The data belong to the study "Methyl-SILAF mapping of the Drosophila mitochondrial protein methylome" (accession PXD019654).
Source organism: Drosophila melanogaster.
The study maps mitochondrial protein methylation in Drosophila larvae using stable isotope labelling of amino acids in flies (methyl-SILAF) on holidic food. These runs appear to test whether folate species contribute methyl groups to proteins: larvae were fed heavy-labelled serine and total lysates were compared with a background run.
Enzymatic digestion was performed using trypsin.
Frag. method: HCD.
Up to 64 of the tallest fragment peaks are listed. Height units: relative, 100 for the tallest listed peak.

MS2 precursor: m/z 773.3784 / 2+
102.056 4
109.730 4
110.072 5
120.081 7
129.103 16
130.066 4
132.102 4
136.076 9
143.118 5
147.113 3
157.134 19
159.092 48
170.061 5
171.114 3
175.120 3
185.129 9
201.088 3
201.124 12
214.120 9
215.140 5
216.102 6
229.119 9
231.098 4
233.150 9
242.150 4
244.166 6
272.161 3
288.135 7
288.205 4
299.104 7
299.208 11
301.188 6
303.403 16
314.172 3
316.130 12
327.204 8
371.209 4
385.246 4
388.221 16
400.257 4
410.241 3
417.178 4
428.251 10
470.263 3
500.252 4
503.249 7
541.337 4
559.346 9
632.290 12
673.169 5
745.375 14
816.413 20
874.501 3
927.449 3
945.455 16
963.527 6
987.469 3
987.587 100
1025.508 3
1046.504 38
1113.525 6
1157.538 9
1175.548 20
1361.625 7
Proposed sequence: AIWETEALEDSGPK, probability 99%
Modified residues: none | Elemental formula: C68H104N16O25 | Calculated monoisotopic mass: 1544.7359 Da | Backbone bonds with an ion: 12 of 13 | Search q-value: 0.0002 | Observed mass: 1544.742 Da
Peak annotations: imm(E) 102.056 | y1-H2O+ 129.103 | y1+ 147.113 | a2+ 157.134 | imm(W) 159.092 | b2+ 185.129 | internal EA 201.088 | internal ET 231.098 | y2+ 244.166 | internal WE-CO 288.135 | y3+ 301.188 | internal EAL 314.172 | internal WE 316.130 | b3+ 371.209 | y4+ 388.221 | internal WET 417.178 | b4+ 500.252 | y5+ 503.249 | y6+ 632.290 | y7+ 745.375 | y8+ 816.413 | y9-H2O+ 927.449 | y9+ 945.455 | y10+ 1046.504 | y11-H2O+ 1157.538 | y11+ 1175.548 | y12+ 1361.625